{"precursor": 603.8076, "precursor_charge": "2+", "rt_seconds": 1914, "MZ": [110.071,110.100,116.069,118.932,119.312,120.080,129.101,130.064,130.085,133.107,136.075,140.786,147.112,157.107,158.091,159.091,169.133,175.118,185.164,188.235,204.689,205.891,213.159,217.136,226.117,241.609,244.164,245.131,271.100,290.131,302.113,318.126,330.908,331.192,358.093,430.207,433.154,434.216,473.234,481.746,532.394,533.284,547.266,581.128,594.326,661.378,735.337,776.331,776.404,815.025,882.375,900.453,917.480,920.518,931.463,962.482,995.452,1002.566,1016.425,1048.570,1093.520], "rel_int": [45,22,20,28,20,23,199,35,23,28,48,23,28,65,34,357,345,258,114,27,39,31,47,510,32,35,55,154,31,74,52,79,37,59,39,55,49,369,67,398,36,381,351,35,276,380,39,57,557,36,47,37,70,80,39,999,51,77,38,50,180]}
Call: IMWDKVGMAR [very strong]
Mods: none; Formula: C53H87N15O13S2; Theoretical neutral mass: 1205.6049 Da; Precursor mass error: -3.5 ppm; Bonds covered: 7 of 9; Species: Flavobacterium johnsoniae
Ions assigned: 175.118: y1 | 434.216: y4 | 533.284: y5 | 661.378: y6 | 331.192: y6++ | 776.404: y7 | 962.482: y8 | 481.746: y8++ | 1093.520: y9 | 547.266: y9++ | 245.131: b2 | 157.107: y1-H2O | 158.091: y1-NH3 | 473.234: y8-NH3++ | 217.136: a2 | 290.131: int MW-CO | 302.113: int WD | 318.126: int MW | 430.207: int WDK | 433.154: int MWD | 159.091: imm W

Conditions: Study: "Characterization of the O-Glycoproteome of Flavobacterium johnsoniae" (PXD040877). Organism(s): Flavobacterium johnsoniae UW101. Sample details: strain: UW101; extract: SDS-PAGE gel bands, trypsin digest. Protein digestion was performed with trypsin. Instrument = Orbitrap Fusion Lumos.